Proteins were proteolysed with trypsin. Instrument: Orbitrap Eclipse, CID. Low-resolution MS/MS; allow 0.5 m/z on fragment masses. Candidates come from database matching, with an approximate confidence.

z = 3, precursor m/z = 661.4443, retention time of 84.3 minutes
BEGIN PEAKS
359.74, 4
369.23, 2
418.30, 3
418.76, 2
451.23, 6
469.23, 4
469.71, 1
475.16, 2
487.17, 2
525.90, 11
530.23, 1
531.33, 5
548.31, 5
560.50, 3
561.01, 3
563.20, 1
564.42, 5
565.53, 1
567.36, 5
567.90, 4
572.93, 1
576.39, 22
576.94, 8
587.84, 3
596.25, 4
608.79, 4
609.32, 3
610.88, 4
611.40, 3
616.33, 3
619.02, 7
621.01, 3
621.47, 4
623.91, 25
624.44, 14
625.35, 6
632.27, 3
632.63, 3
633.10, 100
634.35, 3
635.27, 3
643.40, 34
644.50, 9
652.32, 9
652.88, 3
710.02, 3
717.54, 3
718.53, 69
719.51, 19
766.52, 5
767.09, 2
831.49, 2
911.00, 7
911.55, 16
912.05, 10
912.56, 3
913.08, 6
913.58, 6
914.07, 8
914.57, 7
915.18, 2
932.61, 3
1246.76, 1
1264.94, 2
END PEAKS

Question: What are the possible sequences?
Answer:
* (+304.21)-K(+304.21)VTLTIPGLK(+304.21) (99%)

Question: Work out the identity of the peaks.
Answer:
451.23: y1
525.90: b4^2
564.42: y2
565.53: y2 isotope
576.39: b5^2
621.47: y3
633.10: b6^2
710.02: b8^2
718.53: y4
719.51: y4 isotope
766.52: b9^2
831.49: y5
932.61: y6
1264.94: b6

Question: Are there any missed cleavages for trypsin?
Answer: Yes; the enzyme missed 1, after K1.